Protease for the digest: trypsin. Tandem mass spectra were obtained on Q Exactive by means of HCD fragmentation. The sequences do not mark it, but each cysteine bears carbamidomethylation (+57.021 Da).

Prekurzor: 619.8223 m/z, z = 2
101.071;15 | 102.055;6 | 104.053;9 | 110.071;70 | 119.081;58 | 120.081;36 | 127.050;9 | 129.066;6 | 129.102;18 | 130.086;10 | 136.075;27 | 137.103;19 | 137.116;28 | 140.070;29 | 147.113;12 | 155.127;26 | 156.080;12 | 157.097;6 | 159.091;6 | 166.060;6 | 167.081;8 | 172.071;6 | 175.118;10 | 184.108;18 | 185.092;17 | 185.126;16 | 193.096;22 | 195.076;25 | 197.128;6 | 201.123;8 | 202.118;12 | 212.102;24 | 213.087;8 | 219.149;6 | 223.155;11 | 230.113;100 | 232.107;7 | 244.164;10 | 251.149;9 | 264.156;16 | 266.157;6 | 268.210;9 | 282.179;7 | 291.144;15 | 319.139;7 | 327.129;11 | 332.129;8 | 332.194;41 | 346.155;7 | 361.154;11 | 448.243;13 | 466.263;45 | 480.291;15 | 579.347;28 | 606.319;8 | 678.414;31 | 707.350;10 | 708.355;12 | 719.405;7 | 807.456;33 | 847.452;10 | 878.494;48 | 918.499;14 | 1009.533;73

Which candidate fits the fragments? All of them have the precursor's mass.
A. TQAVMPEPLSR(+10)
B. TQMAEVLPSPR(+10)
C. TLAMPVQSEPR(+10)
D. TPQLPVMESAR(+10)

Candidate B, TQMAEVLPSPR(+10).

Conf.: 90%
What each peak is:
m/z 185.13: y1 +R(+10)
m/z 282.18: y2 +P
m/z 466.26: y4 +PS
m/z 579.35: y5 +L
m/z 678.41: y6 +V
m/z 807.46: y7 +E
m/z 878.49: y8 +A
m/z 1009.53: y9 +M
m/z 230.11: b2 +TQ
m/z 361.15: b3 +M
m/z 212.10: b2-18
m/z 213.09: b2-17
m/z 202.12: a2
m/z 332.13: MAE internal
m/z 101.07: immonium Q
m/z 102.06: immonium E
m/z 104.05: immonium M